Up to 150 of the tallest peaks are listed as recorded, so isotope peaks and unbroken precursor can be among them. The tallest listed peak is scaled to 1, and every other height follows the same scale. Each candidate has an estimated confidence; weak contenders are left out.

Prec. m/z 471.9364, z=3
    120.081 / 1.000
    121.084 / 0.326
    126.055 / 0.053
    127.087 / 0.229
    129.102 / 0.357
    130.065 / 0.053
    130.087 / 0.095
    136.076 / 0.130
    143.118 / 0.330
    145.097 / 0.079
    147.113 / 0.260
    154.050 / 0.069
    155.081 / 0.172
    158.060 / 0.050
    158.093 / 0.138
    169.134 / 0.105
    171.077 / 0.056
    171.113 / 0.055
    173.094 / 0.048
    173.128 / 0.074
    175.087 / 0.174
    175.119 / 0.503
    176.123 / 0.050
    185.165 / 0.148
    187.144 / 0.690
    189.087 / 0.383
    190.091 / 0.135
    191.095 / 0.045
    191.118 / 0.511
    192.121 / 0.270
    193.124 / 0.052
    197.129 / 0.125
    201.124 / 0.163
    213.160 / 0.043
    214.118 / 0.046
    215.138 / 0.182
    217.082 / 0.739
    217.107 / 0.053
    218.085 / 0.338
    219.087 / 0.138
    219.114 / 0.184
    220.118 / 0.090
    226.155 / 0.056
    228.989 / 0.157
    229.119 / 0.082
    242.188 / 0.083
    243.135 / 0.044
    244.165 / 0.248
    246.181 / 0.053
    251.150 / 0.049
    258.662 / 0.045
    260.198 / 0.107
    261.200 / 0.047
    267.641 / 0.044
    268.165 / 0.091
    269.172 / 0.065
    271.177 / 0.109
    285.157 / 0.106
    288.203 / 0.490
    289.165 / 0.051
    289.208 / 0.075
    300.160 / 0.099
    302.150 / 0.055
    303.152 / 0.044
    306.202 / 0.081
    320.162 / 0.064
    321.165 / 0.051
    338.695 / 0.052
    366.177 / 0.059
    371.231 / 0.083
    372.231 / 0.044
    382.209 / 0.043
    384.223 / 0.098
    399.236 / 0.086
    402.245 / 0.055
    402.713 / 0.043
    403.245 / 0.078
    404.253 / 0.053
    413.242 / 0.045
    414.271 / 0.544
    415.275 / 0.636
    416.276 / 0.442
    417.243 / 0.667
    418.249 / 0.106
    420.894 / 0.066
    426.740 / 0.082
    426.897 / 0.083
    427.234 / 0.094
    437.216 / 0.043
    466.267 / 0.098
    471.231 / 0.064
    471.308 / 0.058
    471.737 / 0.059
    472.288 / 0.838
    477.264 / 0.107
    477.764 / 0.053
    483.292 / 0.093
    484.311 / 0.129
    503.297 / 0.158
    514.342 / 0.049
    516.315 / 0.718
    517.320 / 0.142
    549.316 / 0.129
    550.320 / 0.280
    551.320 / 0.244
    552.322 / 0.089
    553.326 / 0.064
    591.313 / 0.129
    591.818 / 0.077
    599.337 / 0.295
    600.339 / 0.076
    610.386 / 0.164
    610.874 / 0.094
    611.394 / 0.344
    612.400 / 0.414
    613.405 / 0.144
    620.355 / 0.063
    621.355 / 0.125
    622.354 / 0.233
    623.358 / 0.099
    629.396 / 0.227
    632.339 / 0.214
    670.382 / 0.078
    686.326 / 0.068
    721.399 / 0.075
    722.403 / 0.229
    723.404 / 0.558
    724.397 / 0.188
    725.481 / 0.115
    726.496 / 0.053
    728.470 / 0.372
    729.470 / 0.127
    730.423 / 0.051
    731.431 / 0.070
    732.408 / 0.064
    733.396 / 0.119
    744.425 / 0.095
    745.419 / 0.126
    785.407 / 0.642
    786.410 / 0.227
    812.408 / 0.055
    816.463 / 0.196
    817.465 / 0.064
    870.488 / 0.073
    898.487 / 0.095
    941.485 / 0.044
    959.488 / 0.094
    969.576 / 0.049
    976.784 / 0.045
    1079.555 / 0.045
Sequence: no confident match
Precursor neutral mass: 1412.787 Da

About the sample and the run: Sample details: organism: Metallosphaera javensis; material: whole cells; treatment: none (host monoculture). The peptides result from digestion with trypsin. Mass spectrometer: Orbitrap Exploris 480. Fragmentation method: HCD.